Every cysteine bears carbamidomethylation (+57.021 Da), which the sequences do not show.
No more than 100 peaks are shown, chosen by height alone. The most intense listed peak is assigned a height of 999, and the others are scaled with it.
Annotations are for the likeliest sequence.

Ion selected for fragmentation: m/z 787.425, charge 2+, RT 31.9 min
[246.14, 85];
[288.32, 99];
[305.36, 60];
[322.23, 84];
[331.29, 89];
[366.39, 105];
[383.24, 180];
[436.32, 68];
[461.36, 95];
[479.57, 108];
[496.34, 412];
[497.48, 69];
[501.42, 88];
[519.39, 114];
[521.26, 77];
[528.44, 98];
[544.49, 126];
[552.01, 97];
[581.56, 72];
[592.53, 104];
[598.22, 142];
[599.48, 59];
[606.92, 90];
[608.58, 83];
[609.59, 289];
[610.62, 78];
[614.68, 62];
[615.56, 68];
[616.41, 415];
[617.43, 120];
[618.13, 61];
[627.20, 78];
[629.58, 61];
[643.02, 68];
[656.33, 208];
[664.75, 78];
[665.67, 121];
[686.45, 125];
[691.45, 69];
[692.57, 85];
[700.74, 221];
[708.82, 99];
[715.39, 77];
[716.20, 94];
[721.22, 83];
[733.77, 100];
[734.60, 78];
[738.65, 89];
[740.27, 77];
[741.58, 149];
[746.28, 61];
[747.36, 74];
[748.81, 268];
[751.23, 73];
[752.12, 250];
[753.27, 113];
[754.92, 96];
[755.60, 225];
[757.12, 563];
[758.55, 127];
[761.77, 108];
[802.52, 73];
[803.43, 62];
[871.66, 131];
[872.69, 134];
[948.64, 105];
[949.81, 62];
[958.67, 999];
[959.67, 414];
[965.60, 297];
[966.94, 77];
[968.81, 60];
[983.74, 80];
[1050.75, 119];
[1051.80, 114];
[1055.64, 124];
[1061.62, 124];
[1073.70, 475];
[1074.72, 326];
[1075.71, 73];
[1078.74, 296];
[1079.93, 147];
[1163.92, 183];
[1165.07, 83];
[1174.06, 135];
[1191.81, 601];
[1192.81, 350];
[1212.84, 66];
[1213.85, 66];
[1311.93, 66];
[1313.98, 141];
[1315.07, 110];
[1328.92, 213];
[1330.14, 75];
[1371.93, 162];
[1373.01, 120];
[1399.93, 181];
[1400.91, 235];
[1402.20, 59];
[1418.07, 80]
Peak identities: 246.14 (y2), 383.24 (y3), 496.34 (y4), 609.59 (y5), 871.66 (y7), 436.32 (y7²⁺), 958.67 (y8), 1073.70 (y9), 615.56 (y10²⁺), 501.42 (b5), 616.41 (b6), 802.52 (b8), 965.60 (b9), 1078.74 (b10), 1191.81 (b11), 1328.92 (b12), 1399.93 (b13), 366.39 (y3-NH3), 592.53 (y5-NH3), 755.60 (y6-NH3), 1212.84 (y10-NH3), 599.48 (b6-NH3), 686.45 (b7-NH3), 948.64 (b9-NH3), 1061.62 (b10-NH3), 1311.93 (b12-NH3), 497.48 (y4 iso1), 610.62 (y5 iso1), 617.43 (b6 iso1), 949.81 (b9-NH3 iso1), 959.67 (y8 iso1), 1074.72 (y9 iso1), 1079.93 (b10 iso1), 1192.81 (b11 iso1)
Proposed peptide: GSVTRDSVYILHAR (prob. 0.99)
Mods: none | Bonds covered: 10 of 13 | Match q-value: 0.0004 | Protein's organism: Gallus gallus | Measured neutral mass: 1572.835 Da | Order not shown by the fragments: G1-T4

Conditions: The specimen is from Gallus gallus. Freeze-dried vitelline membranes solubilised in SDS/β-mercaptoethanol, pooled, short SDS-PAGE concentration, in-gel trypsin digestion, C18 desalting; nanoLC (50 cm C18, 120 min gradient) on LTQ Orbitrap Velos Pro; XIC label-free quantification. The sample: strain: Lohmann Tradition laying hens; material: egg vitelline membrane; time: 0 days (freshly laid); treatment: none (freshly laid). Proteins were cut into peptides with trypsin. MS instrument: LTQ Orbitrap Velos. The fragment scans are low resolution (about ±0.5 m/z).